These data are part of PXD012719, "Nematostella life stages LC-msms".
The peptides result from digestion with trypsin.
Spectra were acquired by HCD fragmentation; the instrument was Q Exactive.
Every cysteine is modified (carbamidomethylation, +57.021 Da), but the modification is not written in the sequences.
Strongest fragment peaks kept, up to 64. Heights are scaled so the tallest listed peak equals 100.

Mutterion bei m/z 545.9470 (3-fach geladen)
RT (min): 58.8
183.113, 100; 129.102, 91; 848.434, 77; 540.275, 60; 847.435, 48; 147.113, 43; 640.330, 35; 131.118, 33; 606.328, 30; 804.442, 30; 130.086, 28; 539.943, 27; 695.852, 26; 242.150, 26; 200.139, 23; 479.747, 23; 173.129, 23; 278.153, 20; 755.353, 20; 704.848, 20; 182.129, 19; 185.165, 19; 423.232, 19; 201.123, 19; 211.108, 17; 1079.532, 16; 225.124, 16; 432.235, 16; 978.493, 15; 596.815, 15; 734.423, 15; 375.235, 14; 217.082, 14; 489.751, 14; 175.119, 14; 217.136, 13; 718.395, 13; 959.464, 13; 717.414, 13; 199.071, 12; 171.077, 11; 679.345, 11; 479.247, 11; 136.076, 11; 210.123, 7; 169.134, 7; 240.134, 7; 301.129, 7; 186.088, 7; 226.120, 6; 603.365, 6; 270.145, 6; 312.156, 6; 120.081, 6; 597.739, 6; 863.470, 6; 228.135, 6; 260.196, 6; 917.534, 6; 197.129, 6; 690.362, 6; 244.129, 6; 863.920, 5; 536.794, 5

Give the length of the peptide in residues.
14 residues.

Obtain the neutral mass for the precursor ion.
Result 1634.819 Da; calc: (m/z − 1.00728) × 3.

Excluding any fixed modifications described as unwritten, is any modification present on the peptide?
No, there is none to report.

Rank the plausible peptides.
QVESLTDEKTNLMK
How sure: firm

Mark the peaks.
y1-H2O 129.102; y1-NH3 130.086; y1 147.113; a2 200.139; b2-H2O 210.123; b2-NH3 211.108; b2 228.135; y2 278.153; y7-H2O(2+) 423.232; y7(2+) 432.235; y8(2+) 489.751; p-H2O(3+) 539.943; y9(2+) 540.275; y10(2+) 596.815; y5 606.328; y11(2+) 640.330; y12-H2O(2+) 695.852; y12(2+) 704.848; y6 734.423; b7-H2O 755.353; y7 863.470; y8 978.493; y9 1079.532

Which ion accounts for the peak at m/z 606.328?
The annotation at m/z 606.328 is y5, which stands for the last 5 residues (TNLMK), charge 1+.